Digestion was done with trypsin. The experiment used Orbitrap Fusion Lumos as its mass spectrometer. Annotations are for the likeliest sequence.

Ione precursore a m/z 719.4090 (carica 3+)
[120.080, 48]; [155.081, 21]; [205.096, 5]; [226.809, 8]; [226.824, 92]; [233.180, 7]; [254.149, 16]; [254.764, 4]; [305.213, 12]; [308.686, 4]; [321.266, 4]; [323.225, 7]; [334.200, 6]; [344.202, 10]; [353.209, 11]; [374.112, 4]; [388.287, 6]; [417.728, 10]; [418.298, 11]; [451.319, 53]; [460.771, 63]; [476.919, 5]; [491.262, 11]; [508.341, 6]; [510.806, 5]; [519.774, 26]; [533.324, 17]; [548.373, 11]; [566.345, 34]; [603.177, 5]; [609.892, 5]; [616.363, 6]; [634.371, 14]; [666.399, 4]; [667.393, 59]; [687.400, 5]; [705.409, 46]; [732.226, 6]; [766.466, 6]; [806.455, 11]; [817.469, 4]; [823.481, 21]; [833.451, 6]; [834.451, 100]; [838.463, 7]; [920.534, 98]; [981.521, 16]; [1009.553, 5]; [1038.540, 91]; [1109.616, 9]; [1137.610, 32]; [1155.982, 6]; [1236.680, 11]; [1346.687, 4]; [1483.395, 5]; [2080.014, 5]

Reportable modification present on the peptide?
Yes. Modification entry: a TMTpro tag on the N-terminus and a TMTpro tag on K15.

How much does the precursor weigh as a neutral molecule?
Taking the proton mass 1.00728 off the m/z and then multiplying by 3 gives 2155.205 Da.

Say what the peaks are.
451.319 y1 +K(tmtpro) | 566.345 y2 +D | 667.393 y3 +T | 334.200 y3(2+) | 766.466 y4 +V | 823.481 y5 +G | 920.534 y6 +P | 460.771 y6(2+) | 418.298 b1 +(tmtpro)-L | 533.324 b2 +D | 634.371 b3 +T | 705.409 b4 +A | 834.451 b5 +E | 981.521 b6 +F | 1038.540 b7 +G | 1137.610 b8 +V | 1236.680 b9 +V | 806.455 y5-NH3 | 616.363 b3-H2O | 687.400 b4-H2O | 1109.616 a8 | 155.081 PG internal | 205.096 FG internal | 254.149 VPG internal | 120.080 imm. F | 305.213 intact tag

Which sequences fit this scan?
(tmtpro)-LDTAEFGVVPGVTDK(tmtpro) (0.99)

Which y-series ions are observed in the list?
y1, y2, y3, y4, y5 and y6.